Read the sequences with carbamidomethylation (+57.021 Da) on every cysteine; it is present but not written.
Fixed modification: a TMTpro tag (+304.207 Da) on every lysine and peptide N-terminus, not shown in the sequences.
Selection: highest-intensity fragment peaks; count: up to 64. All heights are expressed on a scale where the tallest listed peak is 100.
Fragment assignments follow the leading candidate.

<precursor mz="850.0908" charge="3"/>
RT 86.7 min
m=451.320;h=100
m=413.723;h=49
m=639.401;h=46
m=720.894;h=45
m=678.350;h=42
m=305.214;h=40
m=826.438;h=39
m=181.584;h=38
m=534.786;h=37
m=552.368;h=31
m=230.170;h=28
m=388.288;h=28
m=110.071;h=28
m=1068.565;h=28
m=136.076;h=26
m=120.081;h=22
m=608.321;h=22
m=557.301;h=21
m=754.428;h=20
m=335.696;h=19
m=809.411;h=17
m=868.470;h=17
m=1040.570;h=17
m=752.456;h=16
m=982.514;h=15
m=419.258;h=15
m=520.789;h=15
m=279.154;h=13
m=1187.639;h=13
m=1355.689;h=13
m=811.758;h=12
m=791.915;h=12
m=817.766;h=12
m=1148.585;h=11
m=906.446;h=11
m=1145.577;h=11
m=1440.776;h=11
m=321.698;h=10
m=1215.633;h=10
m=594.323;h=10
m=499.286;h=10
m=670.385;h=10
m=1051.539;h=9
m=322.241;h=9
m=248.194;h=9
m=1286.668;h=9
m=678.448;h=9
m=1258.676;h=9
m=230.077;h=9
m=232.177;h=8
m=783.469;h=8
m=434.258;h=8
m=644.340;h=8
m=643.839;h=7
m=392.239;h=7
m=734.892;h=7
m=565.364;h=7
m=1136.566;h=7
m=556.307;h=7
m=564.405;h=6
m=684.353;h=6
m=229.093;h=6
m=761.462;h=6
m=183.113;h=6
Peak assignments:
| m/z | ion |
|---|---|
| 120.081 | immonium F |
| 136.076 | immonium Y |
| 229.093 | int. NN |
| 230.077 | int. ND |
| 305.214 | cleaved tag |
| 413.723 | b4 2+ |
| 451.320 | y1 |
| 534.786 | b6 2+ |
| 552.368 | y2 |
| 608.321 | b7 2+ |
| 639.401 | y3 |
| 643.839 | b8 2+ |
| 644.340 | b8 2+ isotope |
| 678.350 | b9-H3PO4 2+ |
| 734.892 | b10-H3PO4 2+ |
| 754.428 | y4 |
| 791.915 | b11-H3PO4 2+ |
| 809.411 | b4-NH3 |
| 826.438 | b4 |
| 868.470 | y5 |
| 906.446 | b13-H3PO4 2+ |
| 982.514 | y6 |
| 1040.570 | a6 |
| 1051.539 | b6-NH3 |
| 1068.565 | b6 |
| 1187.639 | a7 |
| 1215.633 | b7 |
| 1258.676 | a8 |
| 1286.668 | b8 |
| 1355.689 | b9-H3PO4 |
Peptide: RYSDIEFAS[Phospho]LNNDSTK
Reliability: firm, 99%
Alternative assignments: nothing close
Modifications: phosphorylation on S9; Chemical formula: C95[13C]14H173N24[15N]4O39P; Precursor error: +0.1 ppm; Measured neutral mass: 2547.251 Da; Order not fixed by the main ion series: R1-D4, I5-E6, S9-L10

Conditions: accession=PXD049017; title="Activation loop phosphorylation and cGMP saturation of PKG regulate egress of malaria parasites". Sample from Plasmodium falciparum 3D7. Sample conditions: strain: 3D7; material: schizonts; treatment: compound 2 for 2 h then washout for 15 min; extract: phosphopeptides (SMOAC TiO2 and Fe-NTA), high pH reversed-phase fraction; tmt mix: PKG-GFP control, pkg T695A and pkg T695E lines (rapamycin treated), 3 biological x 2 technical replicates; fraction: 4. Proteins were cut into peptides with trypsin. The peptide ions were fragmented by HCD; the mass spectrometer was Orbitrap Eclipse.